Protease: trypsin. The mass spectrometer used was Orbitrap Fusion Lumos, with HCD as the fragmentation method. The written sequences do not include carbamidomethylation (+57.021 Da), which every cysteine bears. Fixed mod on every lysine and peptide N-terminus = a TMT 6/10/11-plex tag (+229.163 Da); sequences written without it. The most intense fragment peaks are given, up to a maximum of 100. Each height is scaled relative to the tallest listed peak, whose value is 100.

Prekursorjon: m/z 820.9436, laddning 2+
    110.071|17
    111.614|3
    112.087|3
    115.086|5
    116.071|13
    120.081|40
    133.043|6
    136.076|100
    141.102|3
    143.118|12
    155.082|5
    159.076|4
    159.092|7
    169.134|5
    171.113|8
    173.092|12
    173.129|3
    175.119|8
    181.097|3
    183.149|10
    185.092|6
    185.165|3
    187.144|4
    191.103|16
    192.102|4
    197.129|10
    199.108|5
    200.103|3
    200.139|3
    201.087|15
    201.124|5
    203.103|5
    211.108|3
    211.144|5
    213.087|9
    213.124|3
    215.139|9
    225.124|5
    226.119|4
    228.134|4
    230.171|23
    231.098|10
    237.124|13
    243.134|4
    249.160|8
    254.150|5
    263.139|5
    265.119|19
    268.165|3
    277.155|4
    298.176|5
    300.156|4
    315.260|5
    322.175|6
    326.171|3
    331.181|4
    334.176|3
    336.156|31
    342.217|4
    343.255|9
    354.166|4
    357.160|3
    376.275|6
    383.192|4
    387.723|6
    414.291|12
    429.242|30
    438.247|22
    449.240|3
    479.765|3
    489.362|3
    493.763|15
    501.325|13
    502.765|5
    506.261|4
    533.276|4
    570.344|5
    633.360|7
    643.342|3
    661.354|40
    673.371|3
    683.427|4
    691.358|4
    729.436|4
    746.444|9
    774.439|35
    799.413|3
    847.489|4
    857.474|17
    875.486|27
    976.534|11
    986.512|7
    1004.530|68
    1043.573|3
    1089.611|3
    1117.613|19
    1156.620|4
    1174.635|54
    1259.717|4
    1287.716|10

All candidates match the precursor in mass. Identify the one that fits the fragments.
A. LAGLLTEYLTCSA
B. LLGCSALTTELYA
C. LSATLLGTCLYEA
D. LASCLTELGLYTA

Option D, LASCLTELGLYTA. b and y ions matched in the spectrum: 2 for A, 2 for B, 3 for C and 12 for D.

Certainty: very high
Ions assigned: immonium C(cam) (133.043), immonium Y (136.076), LG-CO internal (143.118), AS internal (159.076), LG internal (171.113), y2-H2O (173.092), LT-CO internal (187.144), y2 (191.103), LT-H2O internal (197.129), TE-CO internal (203.103), TE-H2O internal (213.087), LT internal (215.139), EL-H2O internal (225.124), cleaved tag (230.171), TE internal (231.098), YT-CO internal (237.124), EL internal (243.134), LY-CO internal (249.160), YT internal (265.119), LY internal (277.155), ELG internal (300.156), a1 (315.260), GLY internal (334.176), y3-H2O (336.156), b1 (343.255), y3 (354.166), b2 (414.291), y4-H2O (449.240), b3 (501.325), y5-H2O (506.261), a4 (633.360), b4-H2O (643.342), b4 (661.354), a5 (746.444), b5 (774.439), a6 (847.489), b6-H2O (857.474), b6 (875.486), a7 (976.534), b7-H2O (986.512), b7 (1004.530), a8 (1089.611), b8 (1117.613), b9-H2O (1156.620), b9 (1174.635), a10 (1259.717), b10 (1287.716)